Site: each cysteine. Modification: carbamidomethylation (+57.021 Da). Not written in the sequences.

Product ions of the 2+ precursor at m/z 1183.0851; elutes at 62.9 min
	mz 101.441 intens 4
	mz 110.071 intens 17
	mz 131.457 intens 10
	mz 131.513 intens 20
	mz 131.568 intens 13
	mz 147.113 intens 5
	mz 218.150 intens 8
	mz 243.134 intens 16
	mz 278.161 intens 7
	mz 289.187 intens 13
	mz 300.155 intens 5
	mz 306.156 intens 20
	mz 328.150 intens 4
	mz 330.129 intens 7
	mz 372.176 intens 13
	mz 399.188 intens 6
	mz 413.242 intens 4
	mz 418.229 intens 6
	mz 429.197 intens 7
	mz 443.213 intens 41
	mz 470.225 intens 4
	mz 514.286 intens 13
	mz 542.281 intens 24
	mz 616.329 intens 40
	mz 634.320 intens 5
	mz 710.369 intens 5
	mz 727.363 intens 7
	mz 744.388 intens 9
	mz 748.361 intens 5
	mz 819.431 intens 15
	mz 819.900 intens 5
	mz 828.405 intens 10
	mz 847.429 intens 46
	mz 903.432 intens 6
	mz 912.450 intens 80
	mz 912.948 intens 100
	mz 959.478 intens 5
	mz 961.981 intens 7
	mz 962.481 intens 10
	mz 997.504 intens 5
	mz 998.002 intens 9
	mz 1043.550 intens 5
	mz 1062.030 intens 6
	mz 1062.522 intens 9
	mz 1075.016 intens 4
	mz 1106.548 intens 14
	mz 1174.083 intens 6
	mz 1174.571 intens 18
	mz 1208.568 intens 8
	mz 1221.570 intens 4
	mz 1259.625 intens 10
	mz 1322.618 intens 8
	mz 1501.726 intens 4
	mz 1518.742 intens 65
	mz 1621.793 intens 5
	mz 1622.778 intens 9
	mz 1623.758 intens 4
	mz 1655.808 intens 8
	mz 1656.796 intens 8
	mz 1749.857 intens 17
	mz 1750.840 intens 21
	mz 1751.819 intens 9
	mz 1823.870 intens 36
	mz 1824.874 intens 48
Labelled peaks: 147.11: y1, 218.15: y2, 289.19: y3, 418.23: y4, 616.33: y6, 744.39: y7, 959.48: y9, 1106.55: y10, 1221.57: y11, 1322.62: y12, 1518.74: y14, 1655.81: y15, 828.41: y15 2+, 912.45: y17 2+, 961.98: y18 2+, 997.50: y19 2+, 1062.03: y20 2+, 243.13: b2, 372.18: b3, 443.21: b4, 542.28: b5, 710.37: b7, 847.43: b8, 1043.55: b10, 1259.63: b12, 1621.79: b15, 1749.86: b16, 727.36: y7-NH3, 1501.73: y14-NH3, 514.29: a5, 819.43: a8, 1174.08: precursor-H2O 2+, 1174.57: precursor-NH3 2+, 300.16: int EAV, 306.16: int PAH, 328.15: int PTE, 330.13: int EEA, 399.19: int PTEA, 429.20: int EEAV, 470.23: int PTEAA, 110.07: immonium H, 912.95: y17 2+ isotope, 962.48: y18 2+ isotope, 998.00: y19 2+ isotope
Best match: LEEAVPAHPVTDFTNQPTEAAK, 99%
PTMs: none
Explained intensity: 76%
Bonds covered: 16 of 21
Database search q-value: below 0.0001
Measured neutral mass: 2364.156 Da

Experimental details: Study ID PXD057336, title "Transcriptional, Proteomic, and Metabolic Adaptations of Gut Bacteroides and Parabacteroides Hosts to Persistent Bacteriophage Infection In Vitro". The peptides result from digestion with trypsin. The mass spectrometer used was Orbitrap Exploris 480, with HCD as the fragmentation method.